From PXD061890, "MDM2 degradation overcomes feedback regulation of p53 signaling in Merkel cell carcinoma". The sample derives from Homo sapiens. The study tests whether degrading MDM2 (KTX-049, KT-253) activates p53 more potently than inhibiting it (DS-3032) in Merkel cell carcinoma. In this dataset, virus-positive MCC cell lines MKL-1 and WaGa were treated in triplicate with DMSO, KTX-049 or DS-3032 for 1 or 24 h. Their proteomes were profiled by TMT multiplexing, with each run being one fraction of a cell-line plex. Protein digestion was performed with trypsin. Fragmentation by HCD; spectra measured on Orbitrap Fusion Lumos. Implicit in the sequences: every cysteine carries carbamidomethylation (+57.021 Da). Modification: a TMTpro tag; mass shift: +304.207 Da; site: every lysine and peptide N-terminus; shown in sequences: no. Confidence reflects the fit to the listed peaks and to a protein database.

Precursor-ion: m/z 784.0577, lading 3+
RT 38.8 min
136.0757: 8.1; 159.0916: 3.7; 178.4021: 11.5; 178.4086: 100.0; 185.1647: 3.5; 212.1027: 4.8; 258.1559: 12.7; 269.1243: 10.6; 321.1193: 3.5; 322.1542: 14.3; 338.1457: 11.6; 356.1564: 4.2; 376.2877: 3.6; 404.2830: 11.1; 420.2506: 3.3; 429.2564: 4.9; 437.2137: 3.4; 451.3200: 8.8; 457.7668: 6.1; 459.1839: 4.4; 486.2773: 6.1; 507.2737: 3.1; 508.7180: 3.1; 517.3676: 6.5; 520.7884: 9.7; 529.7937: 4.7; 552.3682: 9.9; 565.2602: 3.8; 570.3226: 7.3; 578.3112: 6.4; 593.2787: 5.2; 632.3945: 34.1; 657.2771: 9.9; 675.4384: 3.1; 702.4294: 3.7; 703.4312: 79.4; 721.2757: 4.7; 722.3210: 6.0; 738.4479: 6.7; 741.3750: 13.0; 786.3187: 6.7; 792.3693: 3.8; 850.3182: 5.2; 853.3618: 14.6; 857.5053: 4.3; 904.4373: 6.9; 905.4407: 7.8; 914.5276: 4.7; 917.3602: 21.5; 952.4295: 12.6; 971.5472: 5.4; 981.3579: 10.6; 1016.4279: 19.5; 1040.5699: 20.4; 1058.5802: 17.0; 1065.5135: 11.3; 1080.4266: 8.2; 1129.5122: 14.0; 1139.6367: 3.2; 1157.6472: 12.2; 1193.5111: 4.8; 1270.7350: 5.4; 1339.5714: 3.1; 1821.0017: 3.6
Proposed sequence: VLDAPGGGSVLVMEHM(ox)DM(ox)R (prob. 99%)
PTMs: oxidation on M16 and oxidation on M18
Molecular formula: C92[13C]7H165N25[15N]2O32S3
Bonds covered: 14 of 18
Source protein: Ketosamine-3-kinase (FN3KRP, Q9HA64)
Taxon: Homo sapiens
Neutral mass: 2349.151 Da
Peak annotations:
int PGG	212.10
y2-CH4SO	258.16
int PGGG	269.12
y2	322.15
int PGGGS	356.16
a1	376.29
b1	404.28
b2	517.37
b3	632.39
y5-CH4SO	657.28
a4	675.44
b4	703.43
y5	721.28
y6-CH4SO	786.32
y6	850.32
b6	857.51
b7	914.53
y7-CH4SO	917.36
b8	971.55
y7	981.36
y8-CH4SO	1016.43
b9-H2O	1040.57
b9	1058.58
y8	1080.43
y9-CH4SO	1129.51
b10-H2O	1139.64
b10	1157.65
y9	1193.51
b11	1270.74
Looks chimeric with: SDAYYCTGDVTAWTK/3 at m/z 782.72, with y1 451.32, b2 507.27, y2 552.37, b3 578.31, y3 738.45, b4 741.38, b5 904.44